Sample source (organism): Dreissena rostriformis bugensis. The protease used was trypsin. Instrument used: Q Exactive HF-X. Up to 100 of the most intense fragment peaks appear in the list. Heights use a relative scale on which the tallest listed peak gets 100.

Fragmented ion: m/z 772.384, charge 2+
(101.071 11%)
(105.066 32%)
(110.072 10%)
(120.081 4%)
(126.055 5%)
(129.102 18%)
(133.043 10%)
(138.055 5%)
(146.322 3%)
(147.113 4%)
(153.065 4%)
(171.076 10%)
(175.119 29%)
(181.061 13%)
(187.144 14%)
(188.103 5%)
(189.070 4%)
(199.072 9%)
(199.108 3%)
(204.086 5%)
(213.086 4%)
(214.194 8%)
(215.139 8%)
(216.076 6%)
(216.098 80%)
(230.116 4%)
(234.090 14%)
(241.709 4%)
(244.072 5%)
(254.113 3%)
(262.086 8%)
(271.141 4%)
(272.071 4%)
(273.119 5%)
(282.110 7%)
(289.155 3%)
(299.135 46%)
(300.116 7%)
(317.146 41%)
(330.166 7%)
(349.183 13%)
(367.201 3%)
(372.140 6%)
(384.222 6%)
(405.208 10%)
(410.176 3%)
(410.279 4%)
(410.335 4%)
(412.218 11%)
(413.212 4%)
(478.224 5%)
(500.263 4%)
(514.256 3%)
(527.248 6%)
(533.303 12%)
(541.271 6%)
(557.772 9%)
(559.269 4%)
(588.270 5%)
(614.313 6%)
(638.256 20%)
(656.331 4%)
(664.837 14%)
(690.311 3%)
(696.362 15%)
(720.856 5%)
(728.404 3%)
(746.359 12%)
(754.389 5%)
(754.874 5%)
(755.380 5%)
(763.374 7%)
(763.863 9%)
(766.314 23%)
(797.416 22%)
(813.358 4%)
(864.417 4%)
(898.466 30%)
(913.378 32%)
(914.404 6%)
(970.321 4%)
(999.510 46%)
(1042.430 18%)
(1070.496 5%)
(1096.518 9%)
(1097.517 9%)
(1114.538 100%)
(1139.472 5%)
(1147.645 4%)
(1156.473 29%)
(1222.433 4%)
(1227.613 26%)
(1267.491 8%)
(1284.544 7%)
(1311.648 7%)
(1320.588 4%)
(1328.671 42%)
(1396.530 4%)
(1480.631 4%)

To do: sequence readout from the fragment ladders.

The precursor at m/z 772.384, charge 2+, has a neutral mass of 1542.753 Da.

Stepping through the y ions from the C-terminus, beginning from water plus a proton (19.018):
y1 175.119: +156.101 = R
y3 405.208: +230.089 = a gap that fits E + T, or M + V (order open)
y4 533.303: +128.095 = K
y5 696.362: +163.059 = Y
y6 797.416: +101.054 = T
y7 898.466: +101.050 = T
y8 999.510: +101.044 = T
y9 1114.538: +115.028 = D
y10 1227.613: +113.075 = L/I
y11 1328.671: +101.058 = T
What is left from the last y ion to MH+: 215.09 = a gap that fits N + T, or Q + S (order open)

b series, N-terminal residue first, counted from a proton (1.007):
b2 216.098: +215.091 = a gap that fits N + T, or Q + S (order open)
b3 317.146: +101.048 = T

Partial sequence: [215.091]TLDTTTYK[230.089]R. L is written for L/I.

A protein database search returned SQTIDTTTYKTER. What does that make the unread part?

- SQ: calculated 215.091, observed 215.091
- TE: calculated 230.090, observed 230.089
The peptide's calculated mass is 1542.753 Da.

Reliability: 0.99
Fragment ions: 101.071 = imm Q | 175.119 = y1 | 187.144 = TI-CO internal | 188.103 = a2 | 199.072 = b2-NH3 | 215.139 = TI internal | 216.098 = b2 | 230.116 = QT internal | 289.155 = a3 | 299.135 = b3-H2O | 300.116 = b3-NH3 | 317.146 = b3 | 330.166 = TID internal | 405.208 = y3 | 412.218 = b4-H2O | 500.263 = y8^2 | 527.248 = b5-H2O | 533.303 = y4 | 557.772 = y9^2 | 614.313 = y10^2 | 656.331 = y11-NH3^2 | 664.837 = y11^2 | 696.362 = y5 | 763.374 = prec-H2O^2 | 763.863 = prec-NH3^2 | 797.416 = y6 | 898.466 = y7 | 999.510 = y8 | 1096.518 = y9-H2O | 1097.517 = y9-NH3 | 1114.538 = y9 | 1227.613 = y10 | 1311.648 = y11-NH3 | 1328.671 = y11